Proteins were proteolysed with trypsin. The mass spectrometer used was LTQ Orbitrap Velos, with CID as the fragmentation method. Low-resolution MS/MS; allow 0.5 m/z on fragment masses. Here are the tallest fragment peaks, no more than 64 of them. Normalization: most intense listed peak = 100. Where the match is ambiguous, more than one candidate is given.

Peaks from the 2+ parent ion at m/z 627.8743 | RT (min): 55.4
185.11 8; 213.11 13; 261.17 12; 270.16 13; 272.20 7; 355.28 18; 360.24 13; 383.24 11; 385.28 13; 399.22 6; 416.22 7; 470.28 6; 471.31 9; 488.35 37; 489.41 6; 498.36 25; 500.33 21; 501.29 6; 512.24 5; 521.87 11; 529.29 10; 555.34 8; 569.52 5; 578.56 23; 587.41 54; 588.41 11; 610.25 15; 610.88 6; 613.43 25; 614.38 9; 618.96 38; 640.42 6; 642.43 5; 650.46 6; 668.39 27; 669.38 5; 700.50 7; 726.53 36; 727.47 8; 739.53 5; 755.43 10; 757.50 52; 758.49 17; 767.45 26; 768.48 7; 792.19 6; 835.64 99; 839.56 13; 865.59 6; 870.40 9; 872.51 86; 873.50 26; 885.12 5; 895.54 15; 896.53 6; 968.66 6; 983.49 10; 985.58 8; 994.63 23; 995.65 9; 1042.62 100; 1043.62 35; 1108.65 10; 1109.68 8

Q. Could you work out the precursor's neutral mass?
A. In daltons, 1253.734, from (m/z − 1.00728) × 2.

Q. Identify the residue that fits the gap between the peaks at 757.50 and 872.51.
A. The residue matching the gap of 115.01 is aspartate (D), residue mass 115.03.

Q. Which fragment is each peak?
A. 261.17 is y2, 360.24 is y3, 488.35 is y4, 587.41 is y5, 700.50 is y6, 757.50 is y7, 872.51 is y8, 985.58 is y9, 1042.62 is y10, 521.87 is y10^2, 578.56 is y11^2, 213.11 is b2, 270.16 is b3, 383.24 is b4, 498.36 is b5, 555.34 is b6, 668.39 is b7, 767.45 is b8, 895.54 is b9, 994.63 is b10, 1108.65 is b11, 471.31 is y4-17, 968.66 is y9-17, 650.46 is b7-18, 185.11 is a2, 355.28 is a4, 640.42 is a7, 618.96 is precursor-18^2, 489.41 is y4 13C, 588.41 is y5 13C, 669.38 is b7 13C, 758.49 is y7 13C, 768.48 is b8 13C, 873.50 is y8 13C, 896.53 is b9 13C, 995.65 is b10 13C, 1043.62 is y10 13C, 1109.68 is b11 13C

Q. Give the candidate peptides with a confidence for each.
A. VLGLDGIVQVNK (prob. 99%)

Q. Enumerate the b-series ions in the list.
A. b2, b3, b4, b5, b6, b7, b8, b9, b10 and b11.

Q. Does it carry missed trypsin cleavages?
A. None present.

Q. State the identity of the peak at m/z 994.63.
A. The peak at m/z 994.63 is the ion b10, which here means the first 10 residues (VLGLDGIVQV), charge 1+.